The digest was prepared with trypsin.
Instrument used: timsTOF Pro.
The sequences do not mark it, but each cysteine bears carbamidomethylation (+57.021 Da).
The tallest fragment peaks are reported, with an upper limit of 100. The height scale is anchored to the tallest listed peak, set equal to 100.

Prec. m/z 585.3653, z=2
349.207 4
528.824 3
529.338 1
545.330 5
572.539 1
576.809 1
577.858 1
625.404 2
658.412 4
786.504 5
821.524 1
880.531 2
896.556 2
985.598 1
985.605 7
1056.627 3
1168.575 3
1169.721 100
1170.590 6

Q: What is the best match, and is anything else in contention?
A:
1. LAAQKLPVTTK: near certain, 99%

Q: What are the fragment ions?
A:
  349.207 y3
  545.330 y5
  658.412 y6
  786.504 y7
  985.605 y9
  1056.627 y10
  528.824 y10^2
  625.404 b6
  821.524 b8
  896.556 y8-18
  1169.721 prec